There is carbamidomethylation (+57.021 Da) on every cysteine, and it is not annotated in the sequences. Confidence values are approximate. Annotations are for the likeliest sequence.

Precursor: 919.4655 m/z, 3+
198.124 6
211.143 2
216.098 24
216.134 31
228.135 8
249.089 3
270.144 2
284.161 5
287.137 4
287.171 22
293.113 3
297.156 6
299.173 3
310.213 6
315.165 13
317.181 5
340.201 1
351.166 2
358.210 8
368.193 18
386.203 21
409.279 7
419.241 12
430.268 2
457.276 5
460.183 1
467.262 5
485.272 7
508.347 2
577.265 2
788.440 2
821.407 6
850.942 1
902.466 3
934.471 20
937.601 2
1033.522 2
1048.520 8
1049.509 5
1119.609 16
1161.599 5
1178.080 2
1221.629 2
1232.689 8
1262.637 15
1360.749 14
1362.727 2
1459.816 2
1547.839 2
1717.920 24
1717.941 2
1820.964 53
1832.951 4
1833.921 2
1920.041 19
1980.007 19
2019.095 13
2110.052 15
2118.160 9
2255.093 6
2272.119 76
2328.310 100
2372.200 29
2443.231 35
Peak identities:
y19	2272.12
y15	1717.92
b3	216.10
a4	287.17
b5	386.20
y17	1980.01
b5-H2O	368.19
y9	1119.61
y22-NH3++	1262.64
y11	1360.75
b4	315.17
y3	419.24
y10	1232.69
b20++	1048.52
internal VQ	228.14
a5	358.21
b6	485.27
y6	821.41
y19-NH3	2255.09
b4-H2O	297.16
a6	457.28
b6-H2O	467.26
y16	1832.95
internal QLG	299.17
internal YE	293.11
y21++	1221.63
y12	1459.82
internal NKP	340.20
y15-NH3++	850.94
Assignment: SAGVAVYEFDGNSVQLGKLCNKPFR
Match probability: 0.99
Elemental formula: C122H190N34O37S
Calculated monoisotopic mass: 2755.3752 Da
Error: -0.2 ppm
Backbone bonds with an ion: 14 of 24
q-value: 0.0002
Taxon: Nitrososphaera viennensis

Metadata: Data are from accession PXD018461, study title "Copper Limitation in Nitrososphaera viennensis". Derived from Nitrososphaera viennensis EN76. The sample: strain: EN76; material: cells; treatment: copper limitation (TETA chelator); time: 13 days; extract: TRIzol protein extract. Proteins were digested with trypsin. The instrument in this experiment was Q Exactive Plus. Processing: isotope clusters collapsed and converted to charge 1; other peaks left as measured.